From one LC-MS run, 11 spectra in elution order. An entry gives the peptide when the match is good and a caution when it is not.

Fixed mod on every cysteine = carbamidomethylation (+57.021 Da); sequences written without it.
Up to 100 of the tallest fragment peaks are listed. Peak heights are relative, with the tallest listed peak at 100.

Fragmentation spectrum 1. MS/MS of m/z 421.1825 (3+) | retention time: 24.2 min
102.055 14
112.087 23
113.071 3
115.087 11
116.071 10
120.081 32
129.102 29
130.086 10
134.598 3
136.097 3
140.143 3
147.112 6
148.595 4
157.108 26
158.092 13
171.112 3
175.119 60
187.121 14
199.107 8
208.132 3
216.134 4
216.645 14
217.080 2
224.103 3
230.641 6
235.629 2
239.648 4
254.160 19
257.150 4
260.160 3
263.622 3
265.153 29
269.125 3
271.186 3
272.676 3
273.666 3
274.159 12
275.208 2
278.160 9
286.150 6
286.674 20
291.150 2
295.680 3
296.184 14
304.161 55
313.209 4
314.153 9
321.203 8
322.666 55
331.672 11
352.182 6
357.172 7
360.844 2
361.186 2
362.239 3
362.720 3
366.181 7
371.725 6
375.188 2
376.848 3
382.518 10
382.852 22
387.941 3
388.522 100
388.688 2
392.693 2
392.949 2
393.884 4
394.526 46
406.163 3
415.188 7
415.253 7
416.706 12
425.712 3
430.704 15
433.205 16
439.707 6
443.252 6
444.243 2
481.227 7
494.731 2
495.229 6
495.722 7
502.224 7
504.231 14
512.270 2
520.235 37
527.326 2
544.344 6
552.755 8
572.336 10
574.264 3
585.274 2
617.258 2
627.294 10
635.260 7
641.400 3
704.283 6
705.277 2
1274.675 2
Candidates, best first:
1. RRFS(ph)DSEER [0.99]
Mass error: +0.7 ppm
Protein: NEDD4-binding protein 1 (N4BP1, O75113)
Taxon: Homo sapiens
Fragment annotation: 388.52 is parent-H3PO4+++, 175.12 is y1, 304.16 is y2, 322.67 is b5-H3PO4++, 520.24 is y4, 120.08 is immonium F, 265.15 is b4-H3PO4++, 157.11 is b2++, 112.09 is immonium R-NH3, 433.21 is y3, 430.70 is b7-H3PO4++, 102.06 is immonium E, 504.23 is y8-H3PO4++, 296.18 is b2-NH3, 158.09 is y1-NH3, 502.22 is y4-H2O, 366.18 is b6-H3PO4++, 635.26 is y5, 415.19 is y3-H2O, 286.15 is y2-H2O, 443.25 is b3-NH3, 495.23 is b8-H3PO4++, 704.28 is y6-H3PO4, 230.64 is b3++, 313.21 is b2, 148.60 is b2-NH3++, 406.16 is b6-H2O++, 217.08 is int(SE)

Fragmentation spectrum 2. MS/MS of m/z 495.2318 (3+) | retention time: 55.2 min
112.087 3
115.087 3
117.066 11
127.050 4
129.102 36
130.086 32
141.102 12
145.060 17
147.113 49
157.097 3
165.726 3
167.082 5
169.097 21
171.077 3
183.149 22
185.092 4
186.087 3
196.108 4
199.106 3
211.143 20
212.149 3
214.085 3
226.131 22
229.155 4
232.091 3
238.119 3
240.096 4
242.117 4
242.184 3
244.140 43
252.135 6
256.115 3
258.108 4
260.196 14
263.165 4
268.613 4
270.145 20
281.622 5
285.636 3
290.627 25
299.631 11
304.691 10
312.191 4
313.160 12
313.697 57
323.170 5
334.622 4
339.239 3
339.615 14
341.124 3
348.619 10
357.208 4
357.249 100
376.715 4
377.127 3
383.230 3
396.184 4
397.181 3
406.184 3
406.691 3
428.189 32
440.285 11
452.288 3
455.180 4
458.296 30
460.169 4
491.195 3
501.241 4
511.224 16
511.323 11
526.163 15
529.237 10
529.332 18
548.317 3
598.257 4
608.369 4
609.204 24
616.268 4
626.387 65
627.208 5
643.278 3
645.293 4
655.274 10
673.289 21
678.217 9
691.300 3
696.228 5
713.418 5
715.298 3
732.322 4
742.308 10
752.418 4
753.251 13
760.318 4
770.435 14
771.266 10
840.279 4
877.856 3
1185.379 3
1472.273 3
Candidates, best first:
1. RS(ph)SDTSGSPATPLK [0.55]
2. RSS(ph)DTSGSPATPLK [0.40]
The peaks do not settle the modification site.
Protein: Amyloid beta A4 precursor protein-binding family B member 1-interacting protein (APBB1IP, Q7Z5R6)
Taxon: Homo sapiens
Fragment annotation (first sequence): 357.25 is y3, 626.39 is y6, 313.70 is y6++, 147.11 is y1, 129.10 is y1-H2O, 428.19 is b4-H3PO4, 130.09 is y1-NH3, 458.30 is y4, 609.20 is b5-H2O, 226.13 is b2-H3PO4, 183.15 is int(PL-CO), 673.29 is b7-H3PO4, 169.10 is int(PA), 211.14 is int(PL), 270.15 is int(PAT), 529.33 is y5, 145.06 is int(SG), 526.16 is b4, 770.44 is y8, 260.20 is y2, 753.25 is b7-H2O, 141.10 is int(PA-CO), 313.16 is b3-H3PO4, 117.07 is int(SG-CO), 440.29 is y4-H2O, 511.32 is y5-H2O, 348.62 is b6-H2O++, 304.69 is y6-H2O++, 771.27 is b7, 529.24 is b5-H3PO4, 252.14 is int(PAT-H2O), 696.23 is b6-H2O, 713.42 is y7, 167.08 is int(SP-H2O), 627.21 is b5, 760.32 is b8-H3PO4, 608.37 is y6-H2O, 616.27 is b6-H3PO4, 357.21 is y7++, 840.28 is b8-H2O, 376.72 is y8-H2O++, 312.19 is int(TPL), 127.05 is int(SG-H2O), 185.09 is int(SP), 199.11 is int(TP), 112.09 is immonium R-NH3, 157.10 is int(SP-CO), 383.23 is int(ATPL), 232.09 is int(SGS), 339.24 is y3-H2O, 212.15 is int(PL) M+1, 242.18 is y2-H2O, 377.13 is b7-H2O++

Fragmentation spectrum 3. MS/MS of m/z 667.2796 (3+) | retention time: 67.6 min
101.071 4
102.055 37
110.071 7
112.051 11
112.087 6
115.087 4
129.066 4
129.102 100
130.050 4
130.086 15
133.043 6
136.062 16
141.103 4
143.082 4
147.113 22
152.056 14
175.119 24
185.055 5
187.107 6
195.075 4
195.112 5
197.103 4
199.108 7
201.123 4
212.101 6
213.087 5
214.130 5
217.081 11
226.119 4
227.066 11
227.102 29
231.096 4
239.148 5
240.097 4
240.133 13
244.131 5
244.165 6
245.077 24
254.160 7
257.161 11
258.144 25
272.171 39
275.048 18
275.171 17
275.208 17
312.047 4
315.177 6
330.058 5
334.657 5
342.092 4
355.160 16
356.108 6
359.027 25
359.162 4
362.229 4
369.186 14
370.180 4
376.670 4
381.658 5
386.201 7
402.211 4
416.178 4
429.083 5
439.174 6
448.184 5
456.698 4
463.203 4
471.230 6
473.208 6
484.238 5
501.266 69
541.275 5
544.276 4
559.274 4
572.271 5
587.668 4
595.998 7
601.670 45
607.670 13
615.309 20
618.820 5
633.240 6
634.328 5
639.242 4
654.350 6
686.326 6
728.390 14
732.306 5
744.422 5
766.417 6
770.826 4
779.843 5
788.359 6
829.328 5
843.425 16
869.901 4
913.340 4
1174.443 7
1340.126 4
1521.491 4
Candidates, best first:
1. GRTSS(ph)TNEDEDLNPEQK [0.60]
2. GRTSST(ph)NEDEDLNPEQK [0.25]
3. GRTS(ph)STNEDEDLNPEQK [0.10]
The peaks do not settle the modification site.
Protein: Transcription factor 12 (TCF12, Q99081)
Taxon: Homo sapiens
Fragment annotation (first sequence): 129.10 is y1-H2O, 501.27 is y4, 102.06 is immonium E, 258.14 is y2-NH3, 147.11 is y1, 615.31 is y5, 275.17 is y2, 355.16 is int(PEQ), 843.43 is y7, 130.09 is y1-NH3, 728.39 is y6, 257.16 is y2-H2O, 386.20 is y3-H2O, 686.33 is b7-H3PO4, 315.18 is b3, 471.23 is b5-H3PO4, 112.09 is immonium R-NH3, 214.13 is b2, 484.24 is y4-NH3, 101.07 is immonium Q, 197.10 is b2-NH3, 913.34 is b8, 402.21 is b4

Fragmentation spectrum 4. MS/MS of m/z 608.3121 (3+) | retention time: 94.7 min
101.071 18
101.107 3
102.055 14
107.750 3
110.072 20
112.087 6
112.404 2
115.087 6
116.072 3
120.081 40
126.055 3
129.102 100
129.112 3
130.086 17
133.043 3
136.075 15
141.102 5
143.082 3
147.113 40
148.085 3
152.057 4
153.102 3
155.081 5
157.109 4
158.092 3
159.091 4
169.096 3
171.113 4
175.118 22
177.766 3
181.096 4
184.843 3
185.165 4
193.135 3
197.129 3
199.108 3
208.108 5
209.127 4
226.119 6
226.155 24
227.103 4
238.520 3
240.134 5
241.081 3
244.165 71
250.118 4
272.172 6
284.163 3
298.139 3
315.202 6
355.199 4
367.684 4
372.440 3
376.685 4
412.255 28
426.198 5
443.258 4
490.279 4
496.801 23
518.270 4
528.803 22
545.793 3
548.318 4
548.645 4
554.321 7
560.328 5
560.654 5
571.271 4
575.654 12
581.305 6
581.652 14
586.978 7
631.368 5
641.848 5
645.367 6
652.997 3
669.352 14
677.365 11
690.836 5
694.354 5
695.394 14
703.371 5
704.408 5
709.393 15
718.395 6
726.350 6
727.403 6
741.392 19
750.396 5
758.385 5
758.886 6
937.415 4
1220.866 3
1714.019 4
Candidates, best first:
1. RTM(ox)LLLSRS(ph)PEAQPK [0.85]
2. RTM(ox)LLLS(ph)RSPEAQPK [0.15]
The peaks do not settle the modification site.
Mass error: -1.5 ppm
Protein: Double-stranded RNA-specific adenosine deaminase (ADAR, P55265)
Taxon: Homo sapiens
Fragment annotation (first sequence): 129.10 is y1-H2O, 244.17 is y2, 147.11 is y1, 226.16 is y2-H2O, 528.80 is b9-H3PO4++, 741.39 is b13-H3PO4++, 101.07 is immonium Q, 130.09 is y1-NH3, 669.35 is y6, 102.06 is immonium E, 575.65 is parent-H3PO4+++, 677.37 is b12-H3PO4++, 586.98 is parent-CH4SO+++, 112.09 is immonium R-NH3, 727.40 is b6-NH3, 726.35 is b12++, 641.85 is b11-H3PO4++, 426.20 is int(PEAQ), 690.84 is b11++, 631.37 is b5, 490.28 is a4, 443.26 is y4, 518.27 is b4, 355.20 is y3-NH3, 129.11 is a1, 298.14 is int(PEA), 101.11 is immonium K

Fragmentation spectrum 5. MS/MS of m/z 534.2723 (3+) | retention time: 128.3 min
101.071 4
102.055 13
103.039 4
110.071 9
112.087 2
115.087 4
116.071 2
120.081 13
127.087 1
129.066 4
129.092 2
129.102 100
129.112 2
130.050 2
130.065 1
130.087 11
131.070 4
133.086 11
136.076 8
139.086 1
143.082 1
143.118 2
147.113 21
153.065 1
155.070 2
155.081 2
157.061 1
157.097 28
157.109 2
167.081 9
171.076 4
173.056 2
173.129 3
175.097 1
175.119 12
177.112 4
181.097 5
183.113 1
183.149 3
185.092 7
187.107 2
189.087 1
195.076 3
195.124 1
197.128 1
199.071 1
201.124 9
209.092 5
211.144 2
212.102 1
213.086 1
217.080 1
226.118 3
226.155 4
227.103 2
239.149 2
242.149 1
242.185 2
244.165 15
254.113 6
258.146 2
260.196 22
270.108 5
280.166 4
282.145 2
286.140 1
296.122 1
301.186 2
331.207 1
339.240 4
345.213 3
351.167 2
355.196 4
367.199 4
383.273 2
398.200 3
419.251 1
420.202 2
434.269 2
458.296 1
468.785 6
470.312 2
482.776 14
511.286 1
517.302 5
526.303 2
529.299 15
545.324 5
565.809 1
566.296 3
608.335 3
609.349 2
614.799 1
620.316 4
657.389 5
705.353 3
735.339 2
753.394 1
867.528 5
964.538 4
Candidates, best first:
1. GVEPSPS(ph)PIKPGDIK [0.95]
Mass error: +2.6 ppm
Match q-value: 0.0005
Protein: Ubiquitin recognition factor in ER-associated degradation protein 1 (UFD1, Q92890)
Taxon: Homo sapiens
Fragment annotation: 129.10 is a2, 157.10 is b2, 260.20 is y2, 147.11 is y1, 529.30 is y5, 102.06 is immonium E, 130.09 is y1-NH3, 167.08 is int(PS-H2O), 185.09 is int(PS), 209.09 is int(EP-H2O), 867.53 is y8, 270.11 is int(PGD), 517.30 is y10-H3PO4++, 657.39 is y6, 226.16 is int(KP), 339.24 is int(PIK), 183.15 is int(PI-CO), 566.30 is y10++, 608.34 is int(PIKPGD), 609.35 is y12-H3PO4++, 242.19 is y2-H2O, 227.10 is int(EP), 155.08 is int(PG), 173.06 is int(GD), 282.15 is int(PSP), 434.27 is y8++, 211.14 is int(PI), 258.15 is a3, 139.09 is b2-H2O, 511.29 is y5-H2O, 286.14 is b3, 127.09 is int(PG-CO)

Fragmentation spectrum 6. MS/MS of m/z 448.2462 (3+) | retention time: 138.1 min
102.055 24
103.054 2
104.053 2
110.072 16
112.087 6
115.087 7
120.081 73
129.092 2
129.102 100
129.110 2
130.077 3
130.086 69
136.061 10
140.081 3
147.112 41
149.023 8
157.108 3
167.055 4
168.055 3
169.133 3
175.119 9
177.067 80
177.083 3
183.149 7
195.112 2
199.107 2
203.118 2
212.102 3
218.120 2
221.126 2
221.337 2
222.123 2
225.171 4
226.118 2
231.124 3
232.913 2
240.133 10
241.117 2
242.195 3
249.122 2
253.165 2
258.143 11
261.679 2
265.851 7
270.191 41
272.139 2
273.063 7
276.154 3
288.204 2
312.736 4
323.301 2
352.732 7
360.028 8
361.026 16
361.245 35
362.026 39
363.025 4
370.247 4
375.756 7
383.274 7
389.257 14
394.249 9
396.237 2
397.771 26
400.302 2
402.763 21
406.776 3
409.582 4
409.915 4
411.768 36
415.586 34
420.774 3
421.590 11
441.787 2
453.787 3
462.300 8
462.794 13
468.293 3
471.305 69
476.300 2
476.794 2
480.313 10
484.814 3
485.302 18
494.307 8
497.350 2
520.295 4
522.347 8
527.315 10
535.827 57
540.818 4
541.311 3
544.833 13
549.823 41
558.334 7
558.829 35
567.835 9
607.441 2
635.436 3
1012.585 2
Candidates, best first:
1. RILRLS(ph)TFEK [0.85]
2. RILRLST(ph)FEK [0.10]
The peaks do not settle the modification site.
Mass error: -0.2 ppm
Protein: Serine/threonine-protein kinase 10 (STK10, O94804)
Taxon: Homo sapiens
Fragment annotation (first sequence): 129.10 is y1-H2O, 120.08 is immonium F, 130.09 is y1-NH3, 147.11 is y1, 549.82 is b9-H3PO4++, 270.19 is b2, 411.77 is b7-H3PO4++, 361.25 is b6-H3PO4++, 415.59 is parent-H3PO4+++, 102.06 is immonium E, 485.30 is b8-H3PO4++, 544.83 is y9-H3PO4++, 258.14 is y2-H2O, 522.35 is b4-NH3, 383.27 is b3, 112.09 is immonium R-NH3, 635.44 is b5-NH3, 242.20 is a2, 276.15 is y2, 253.17 is b2-NH3, 261.68 is b4-NH3++

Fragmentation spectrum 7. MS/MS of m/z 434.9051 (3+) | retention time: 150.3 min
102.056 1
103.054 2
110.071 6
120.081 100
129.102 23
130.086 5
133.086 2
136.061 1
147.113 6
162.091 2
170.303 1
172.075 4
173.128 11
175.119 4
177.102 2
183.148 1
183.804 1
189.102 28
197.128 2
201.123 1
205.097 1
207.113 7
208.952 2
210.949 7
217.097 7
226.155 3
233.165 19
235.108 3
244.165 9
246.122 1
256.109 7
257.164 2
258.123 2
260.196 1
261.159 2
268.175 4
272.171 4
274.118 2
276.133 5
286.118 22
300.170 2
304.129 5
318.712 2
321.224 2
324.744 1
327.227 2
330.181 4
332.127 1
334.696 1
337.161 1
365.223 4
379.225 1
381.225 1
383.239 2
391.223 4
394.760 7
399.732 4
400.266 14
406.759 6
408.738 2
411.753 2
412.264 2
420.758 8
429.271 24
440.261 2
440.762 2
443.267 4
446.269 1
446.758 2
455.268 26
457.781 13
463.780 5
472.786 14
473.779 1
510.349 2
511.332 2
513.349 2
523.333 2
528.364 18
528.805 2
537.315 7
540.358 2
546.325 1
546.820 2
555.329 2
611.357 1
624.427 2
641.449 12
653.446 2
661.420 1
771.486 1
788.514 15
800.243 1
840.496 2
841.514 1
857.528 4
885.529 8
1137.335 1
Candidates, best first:
1. LFSS(ph)FLKRPK [0.90]
2. LFS(ph)SFLKRPK [0.05]
The peaks do not settle the modification site.
Mass error: +2.9 ppm
Protein: Protein 4.1 (EPB41, P11171)
Taxon: Homo sapiens
Fragment annotation (first sequence): 120.08 is immonium F, 429.27 is y7-H3PO4++, 129.10 is y1-H2O, 233.17 is a2, 528.36 is y4, 788.51 is y6, 400.27 is y3, 472.79 is y8-H3PO4++, 641.45 is y5, 244.17 is y2, 394.76 is y6++, 207.11 is int(FS-CO), 217.10 is int(FS-H2O), 147.11 is y1, 130.09 is y1-NH3, 857.53 is y7-H3PO4, 330.18 is b3-H2O, 235.11 is int(FS), 226.16 is y2-H2O, 511.33 is y4-NH3, 261.16 is b2, 510.35 is y4-H2O, 383.24 is y3-NH3, 321.22 is y5++, 624.43 is y5-NH3, 546.33 is y9-H3PO4++, 771.49 is y6-NH3

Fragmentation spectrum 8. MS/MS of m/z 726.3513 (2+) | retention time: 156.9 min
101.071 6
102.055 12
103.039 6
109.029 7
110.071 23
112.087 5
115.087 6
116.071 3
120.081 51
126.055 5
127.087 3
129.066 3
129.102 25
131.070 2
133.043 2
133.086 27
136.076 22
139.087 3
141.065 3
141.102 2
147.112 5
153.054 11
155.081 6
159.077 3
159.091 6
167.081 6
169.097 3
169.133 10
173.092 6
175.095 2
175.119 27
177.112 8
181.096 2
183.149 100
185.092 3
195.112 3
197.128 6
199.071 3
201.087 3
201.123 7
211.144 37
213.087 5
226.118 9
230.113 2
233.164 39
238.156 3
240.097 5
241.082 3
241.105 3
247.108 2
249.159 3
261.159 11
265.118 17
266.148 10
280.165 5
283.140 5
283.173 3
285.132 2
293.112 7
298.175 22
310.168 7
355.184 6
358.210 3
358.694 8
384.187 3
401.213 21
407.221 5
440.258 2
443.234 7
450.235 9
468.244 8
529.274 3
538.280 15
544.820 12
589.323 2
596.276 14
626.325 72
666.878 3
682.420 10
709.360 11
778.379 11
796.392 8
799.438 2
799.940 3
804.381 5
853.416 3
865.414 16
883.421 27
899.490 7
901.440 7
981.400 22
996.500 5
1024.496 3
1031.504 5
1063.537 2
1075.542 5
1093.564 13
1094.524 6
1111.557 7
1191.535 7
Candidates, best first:
1. FLPISST(ph)PQPER [0.95]
Mass error: +1.6 ppm
Protein: Protein spire homolog 1 (SPIRE1, Q08AE8)
Taxon: Homo sapiens
Fragment annotation: 626.33 is y5, 120.08 is immonium F, 233.16 is a2, 883.42 is y8-H3PO4, 175.12 is y1, 981.40 is y8, 298.18 is int(PIS), 401.21 is y3, 596.28 is y10++, 1093.56 is y10-H3PO4, 102.06 is immonium E, 261.16 is b2, 709.36 is y6-H3PO4, 796.39 is y7-H3PO4, 1191.54 is y10, 355.18 is y6-H3PO4++, 101.07 is immonium Q, 996.50 is y9-H3PO4, 112.09 is immonium R-NH3, 280.17 is int(PIS-H2O), 358.21 is b3, 529.27 is y4, 384.19 is y3-NH3

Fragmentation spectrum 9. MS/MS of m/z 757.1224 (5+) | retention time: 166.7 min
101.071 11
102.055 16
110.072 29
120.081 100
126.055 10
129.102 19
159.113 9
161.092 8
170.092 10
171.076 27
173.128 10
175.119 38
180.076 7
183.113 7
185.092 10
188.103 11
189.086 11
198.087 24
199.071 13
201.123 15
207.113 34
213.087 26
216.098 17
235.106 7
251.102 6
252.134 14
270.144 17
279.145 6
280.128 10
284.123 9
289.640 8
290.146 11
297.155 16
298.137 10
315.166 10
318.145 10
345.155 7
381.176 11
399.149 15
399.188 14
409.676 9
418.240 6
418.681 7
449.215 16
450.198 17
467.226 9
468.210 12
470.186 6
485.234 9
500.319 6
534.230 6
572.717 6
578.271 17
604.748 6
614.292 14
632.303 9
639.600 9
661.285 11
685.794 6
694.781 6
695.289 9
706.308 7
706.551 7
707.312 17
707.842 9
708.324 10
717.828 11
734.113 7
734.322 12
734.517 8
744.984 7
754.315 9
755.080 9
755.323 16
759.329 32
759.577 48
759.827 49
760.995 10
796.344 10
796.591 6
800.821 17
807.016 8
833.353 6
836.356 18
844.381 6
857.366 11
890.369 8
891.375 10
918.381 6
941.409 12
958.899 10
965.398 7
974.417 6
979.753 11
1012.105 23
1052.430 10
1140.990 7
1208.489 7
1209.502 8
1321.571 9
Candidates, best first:
1. QSVTSFPDADAFHHQVHDDDLLSS(ph)SEEECKDR [0.50]
2. QSVTSFPDADAFHHQVHDDDLLS(ph)SSEEECKDR [0.45]
The peaks do not settle the modification site.
Protein: Emerin (EMD, P50402)
Taxon: Homo sapiens
Fragment annotation (first sequence): 120.08 is immonium F, 175.12 is y1, 110.07 is immonium H, 198.09 is b2-H2O, 836.36 is y6, 578.27 is y4, 707.31 is y5, 216.10 is b2, 102.06 is immonium E, 297.16 is b3-H2O, 399.15 is int(PDAD), 399.19 is b4-NH3, 199.07 is b2-NH3, 188.10 is a2, 290.15 is y2, 717.83 is y12-H3PO4++, 661.29 is y11-H3PO4++, 101.07 is a1, 958.90 is y16-H3PO4++, 298.14 is b3-NH3, 1052.43 is y8, 315.17 is b3, 632.30 is b6-H2O, 1321.57 is y11-H3PO4, 284.12 is int(PDA), 409.68 is y6-H2O++, 485.23 is b5-H2O, 890.37 is y15-H3PO4++, 1209.50 is y10-H3PO4 M+1, 289.64 is y4++, 965.40 is y7, 418.68 is y6++, 345.16 is y5-H2O++, 1208.49 is y10-H3PO4, 1140.99 is y19-H3PO4++, 418.24 is y3, 470.19 is int(PDADA), 844.38 is b8-H2O, 604.75 is y10-H3PO4++

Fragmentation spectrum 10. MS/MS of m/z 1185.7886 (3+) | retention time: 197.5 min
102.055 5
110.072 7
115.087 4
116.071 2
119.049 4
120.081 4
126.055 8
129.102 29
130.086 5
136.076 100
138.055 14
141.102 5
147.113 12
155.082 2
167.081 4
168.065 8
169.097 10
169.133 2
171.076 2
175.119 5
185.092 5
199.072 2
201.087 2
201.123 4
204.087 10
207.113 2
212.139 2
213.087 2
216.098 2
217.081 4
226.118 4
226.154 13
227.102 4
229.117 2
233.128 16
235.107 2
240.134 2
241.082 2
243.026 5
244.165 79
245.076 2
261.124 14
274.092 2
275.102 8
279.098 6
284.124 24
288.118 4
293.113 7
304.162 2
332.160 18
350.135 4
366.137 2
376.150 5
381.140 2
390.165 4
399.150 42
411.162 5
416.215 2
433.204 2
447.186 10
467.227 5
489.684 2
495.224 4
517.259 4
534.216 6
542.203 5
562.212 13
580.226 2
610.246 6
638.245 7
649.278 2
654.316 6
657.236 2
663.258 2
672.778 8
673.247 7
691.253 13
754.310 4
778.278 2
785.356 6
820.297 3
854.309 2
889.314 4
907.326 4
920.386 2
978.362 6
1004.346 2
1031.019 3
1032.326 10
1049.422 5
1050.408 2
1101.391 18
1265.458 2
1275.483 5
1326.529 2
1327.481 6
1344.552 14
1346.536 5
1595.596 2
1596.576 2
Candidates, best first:
1. (ac)-SYPADDYESEAAYDPYAYPS(ph)DYDMHTGDPK [0.90]
Mass error: +3.0 ppm
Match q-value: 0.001
Protein: Eukaryotic translation initiation factor 3 subunit L (EIF3L, Q9Y262)
Taxon: Homo sapiens
Fragment annotation: 136.08 is immonium Y, 244.17 is y2, 399.15 is int(PADD), 129.10 is y1-H2O, 284.12 is int(PAD), 332.16 is int(YPA), 1344.55 is y12-H3PO4, 562.21 is int(PADDY), 691.25 is b6, 226.15 is y2-H2O, 147.11 is y1, 447.19 is int(YPAD), 275.10 is b2-H2O, 672.78 is y12-H3PO4++, 673.25 is y11++, 293.11 is b2, 110.07 is immonium H, 654.32 is y6, 1327.48 is y11-H2O, 785.36 is y7, 102.06 is a1, 411.16 is int(HTGD), 130.09 is y1-NH3, 376.15 is int(YDP), 390.17 is b3, 288.12 is int(SEA), 754.31 is y13-H3PO4++, 517.26 is y5, 495.22 is int(PYAY), 350.14 is int(AYD), 854.31 is b7, 663.26 is a6, 416.22 is y4

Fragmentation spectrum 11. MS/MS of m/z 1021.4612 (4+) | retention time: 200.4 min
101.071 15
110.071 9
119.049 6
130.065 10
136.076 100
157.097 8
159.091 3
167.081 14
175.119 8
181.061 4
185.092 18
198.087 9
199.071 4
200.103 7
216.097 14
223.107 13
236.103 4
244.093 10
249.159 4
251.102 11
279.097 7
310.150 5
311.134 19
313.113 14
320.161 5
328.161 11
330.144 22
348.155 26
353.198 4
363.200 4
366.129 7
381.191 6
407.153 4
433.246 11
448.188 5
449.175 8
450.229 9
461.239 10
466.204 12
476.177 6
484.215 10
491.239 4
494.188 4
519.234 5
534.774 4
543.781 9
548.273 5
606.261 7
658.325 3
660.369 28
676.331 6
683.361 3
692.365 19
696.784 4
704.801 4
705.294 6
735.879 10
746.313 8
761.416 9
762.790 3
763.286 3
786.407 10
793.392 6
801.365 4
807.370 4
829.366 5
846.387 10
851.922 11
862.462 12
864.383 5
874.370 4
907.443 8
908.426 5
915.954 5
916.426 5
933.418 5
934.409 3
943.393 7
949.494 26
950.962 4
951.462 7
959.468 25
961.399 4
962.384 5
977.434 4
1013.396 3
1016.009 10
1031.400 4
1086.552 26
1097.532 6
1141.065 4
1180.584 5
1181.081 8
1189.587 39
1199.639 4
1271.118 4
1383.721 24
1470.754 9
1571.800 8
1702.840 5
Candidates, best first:
1. QAQSS(ph)PPWSYDQSYPSYLSQMTSPSIHSTTPLSSTR [0.85]
2. QAQS(ph)SPPWSYDQSYPSYLSQMTSPSIHSTTPLSSTR [0.10]
The peaks do not settle the modification site.
Mass error: +2.8 ppm
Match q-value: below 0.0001
Protein: Runt-related transcription factor 2 (RUNX2, Q13950)
Taxon: Homo sapiens
Fragment annotation (first sequence): 136.08 is immonium Y, 1189.59 is y22++, 660.37 is y6, 1086.55 is y10, 949.49 is y9, 348.16 is int(SYP), 959.47 is y18++, 1383.72 is y13, 330.14 is int(SYP-H2O), 311.13 is b3-NH3, 692.37 is y13++, 185.09 is int(PS), 101.07 is a1, 216.10 is int(QS), 167.08 is int(PS-H2O), 223.11 is int(SY-CO), 862.46 is y8, 251.10 is int(SY), 851.92 is y16++, 328.16 is b3, 484.22 is b5-H3PO4, 786.41 is y15++, 461.24 is int(PSYL), 735.88 is y14++, 1016.01 is y19++, 244.09 is int(DQ), 198.09 is int(QS-H2O), 543.78 is y10++, 761.42 is y7, 1470.75 is y14, 110.07 is immonium H, 450.23 is y4, 1571.80 is y15, 1181.08 is y22-NH3++, 157.10 is int(PS-CO), 746.31 is int(PPWSYD), 907.44 is y17-NH3++, 175.12 is y1, 366.13 is int(SYD), 200.10 is b2, 279.10 is int(YD), 951.46 is y18-NH3++ M+1, 793.39 is y22+++, 381.19 is int(PPW), 676.33 is int(PSYLSQ), 448.19 is int(SQMT), 548.27 is int(PSYLS), 1180.58 is y22-H2O++, 915.95 is y17++, 962.38 is b8, 310.15 is b3-H2O, 1702.84 is y16, 494.19 is int(SYDQ), 1271.12 is y23++, 363.20 is y3, 950.96 is y18-NH3++, 407.15 is int(YDQ), 1031.40 is b9-H2O, 1141.07 is y21++, 1199.64 is y11, 534.77 is y10-H2O++, 683.36 is y13-H2O++, 159.09 is immonium W

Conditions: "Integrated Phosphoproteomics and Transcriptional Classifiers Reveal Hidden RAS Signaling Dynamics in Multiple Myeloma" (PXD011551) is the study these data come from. Sample organism: Homo sapiens. The peptides result from digestion with trypsin. Spectra from Q Exactive Plus, fragmentation method HCD.